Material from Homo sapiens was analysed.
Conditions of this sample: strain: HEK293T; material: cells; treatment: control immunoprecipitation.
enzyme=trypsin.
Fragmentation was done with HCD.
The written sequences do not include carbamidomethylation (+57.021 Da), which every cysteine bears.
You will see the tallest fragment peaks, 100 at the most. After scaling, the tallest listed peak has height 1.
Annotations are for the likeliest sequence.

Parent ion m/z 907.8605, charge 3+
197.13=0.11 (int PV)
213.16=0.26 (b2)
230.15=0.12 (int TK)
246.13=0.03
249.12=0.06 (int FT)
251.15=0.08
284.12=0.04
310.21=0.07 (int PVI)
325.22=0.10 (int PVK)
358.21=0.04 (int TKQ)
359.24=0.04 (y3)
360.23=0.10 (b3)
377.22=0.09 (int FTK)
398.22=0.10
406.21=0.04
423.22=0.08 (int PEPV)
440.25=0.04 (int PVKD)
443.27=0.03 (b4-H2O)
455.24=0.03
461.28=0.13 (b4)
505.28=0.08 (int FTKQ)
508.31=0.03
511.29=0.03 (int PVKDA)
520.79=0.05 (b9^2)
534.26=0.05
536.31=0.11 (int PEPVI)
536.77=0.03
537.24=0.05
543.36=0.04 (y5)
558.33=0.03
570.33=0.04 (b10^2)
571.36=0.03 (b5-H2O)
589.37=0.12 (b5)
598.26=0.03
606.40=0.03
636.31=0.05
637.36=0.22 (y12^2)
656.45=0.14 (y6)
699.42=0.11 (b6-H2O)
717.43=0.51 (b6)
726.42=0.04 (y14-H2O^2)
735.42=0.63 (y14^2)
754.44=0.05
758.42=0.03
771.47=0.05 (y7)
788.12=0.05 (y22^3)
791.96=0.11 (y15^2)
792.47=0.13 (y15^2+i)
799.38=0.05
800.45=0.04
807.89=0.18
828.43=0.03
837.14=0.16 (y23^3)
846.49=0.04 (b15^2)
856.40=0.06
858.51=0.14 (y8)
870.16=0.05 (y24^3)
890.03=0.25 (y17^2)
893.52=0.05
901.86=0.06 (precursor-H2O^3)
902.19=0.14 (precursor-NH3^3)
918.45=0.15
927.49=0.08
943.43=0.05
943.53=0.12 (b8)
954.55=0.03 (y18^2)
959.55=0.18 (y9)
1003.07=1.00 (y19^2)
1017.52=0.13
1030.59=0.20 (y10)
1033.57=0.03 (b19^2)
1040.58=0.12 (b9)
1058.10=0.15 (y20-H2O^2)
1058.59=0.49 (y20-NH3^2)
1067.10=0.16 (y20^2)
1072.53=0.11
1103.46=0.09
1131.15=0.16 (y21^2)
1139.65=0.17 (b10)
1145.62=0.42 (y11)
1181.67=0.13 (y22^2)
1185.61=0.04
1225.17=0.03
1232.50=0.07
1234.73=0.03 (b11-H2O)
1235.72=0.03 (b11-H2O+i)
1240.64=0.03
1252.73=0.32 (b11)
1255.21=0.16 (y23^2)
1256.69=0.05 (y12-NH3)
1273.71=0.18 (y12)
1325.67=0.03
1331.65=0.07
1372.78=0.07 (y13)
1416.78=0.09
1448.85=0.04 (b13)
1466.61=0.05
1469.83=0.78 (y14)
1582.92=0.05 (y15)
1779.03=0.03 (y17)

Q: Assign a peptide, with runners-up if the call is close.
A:
  IVFTKQPEPVIPVKDATSDLAIIAR | 99%